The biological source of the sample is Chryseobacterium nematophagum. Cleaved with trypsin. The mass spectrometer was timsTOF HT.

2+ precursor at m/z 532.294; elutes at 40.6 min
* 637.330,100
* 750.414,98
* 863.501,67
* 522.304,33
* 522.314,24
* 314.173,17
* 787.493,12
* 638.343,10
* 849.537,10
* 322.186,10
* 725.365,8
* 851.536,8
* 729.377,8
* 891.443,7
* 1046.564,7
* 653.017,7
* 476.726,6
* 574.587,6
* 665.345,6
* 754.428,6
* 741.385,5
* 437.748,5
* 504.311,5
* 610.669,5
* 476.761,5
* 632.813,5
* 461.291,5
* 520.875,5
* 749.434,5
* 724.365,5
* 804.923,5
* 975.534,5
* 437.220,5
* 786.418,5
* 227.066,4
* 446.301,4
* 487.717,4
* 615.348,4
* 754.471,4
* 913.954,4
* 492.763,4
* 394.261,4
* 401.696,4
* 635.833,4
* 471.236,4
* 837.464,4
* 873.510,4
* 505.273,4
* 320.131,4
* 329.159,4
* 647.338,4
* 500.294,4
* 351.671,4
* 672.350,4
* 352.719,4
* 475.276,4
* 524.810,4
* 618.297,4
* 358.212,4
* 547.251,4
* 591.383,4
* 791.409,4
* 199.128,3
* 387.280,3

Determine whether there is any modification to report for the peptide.
No, nothing to report.

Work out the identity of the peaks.
y4 at 522.304, y5 +D at 637.330, y6 +I at 750.414, y7 +L at 863.501, b3 +AEL at 314.173, y4-NH3 at 505.273

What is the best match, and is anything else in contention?
AELIDYAIR
Probability: 99%
Alternative assignments: none

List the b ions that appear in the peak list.
b3.

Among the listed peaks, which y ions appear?
y4, y5, y6 and y7.

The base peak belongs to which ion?
Peak at m/z 637.330, assigned y5: the last 5 residues (DYAIR), charge 1+.